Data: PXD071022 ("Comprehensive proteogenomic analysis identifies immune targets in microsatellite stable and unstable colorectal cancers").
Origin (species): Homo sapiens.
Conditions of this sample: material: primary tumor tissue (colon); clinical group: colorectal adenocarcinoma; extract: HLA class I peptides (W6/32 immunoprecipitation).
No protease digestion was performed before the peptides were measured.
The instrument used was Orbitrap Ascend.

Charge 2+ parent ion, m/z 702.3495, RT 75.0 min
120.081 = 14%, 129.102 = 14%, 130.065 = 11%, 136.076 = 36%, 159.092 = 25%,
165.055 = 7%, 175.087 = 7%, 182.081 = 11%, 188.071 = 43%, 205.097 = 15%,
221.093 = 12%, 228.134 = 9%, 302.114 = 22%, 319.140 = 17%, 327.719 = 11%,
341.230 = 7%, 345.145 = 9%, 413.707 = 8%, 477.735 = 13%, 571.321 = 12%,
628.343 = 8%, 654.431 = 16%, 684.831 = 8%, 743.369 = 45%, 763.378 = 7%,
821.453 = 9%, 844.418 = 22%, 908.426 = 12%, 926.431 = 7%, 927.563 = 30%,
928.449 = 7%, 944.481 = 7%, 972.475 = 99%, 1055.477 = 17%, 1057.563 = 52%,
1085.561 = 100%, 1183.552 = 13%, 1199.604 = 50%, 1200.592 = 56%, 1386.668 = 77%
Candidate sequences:
- RALTEGDTQLNW, 0.99
PTMs: none
Elemental formula: C60H94N18O21
Monoisotopic mass: 1402.6841 Da
Explained intensity: 54%
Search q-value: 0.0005
From protein: Twisted gastrulation protein homolog 1 (TWSG1, Q9GZX9)
Protein's organism: Homo sapiens
Observed mass: 1402.684 Da
Interpreted peaks:
b10 1085.561
b9 972.475
a10 1057.563
b11 1199.604
b7 743.369
imm W 159.092
y2-17 302.114
b8 844.418
y2 319.140
y1 205.097
b9-18^2 477.735
b5 571.321
internal LN 228.134
b6 628.343
b8-18^2 413.707
a9 944.481
b3 341.230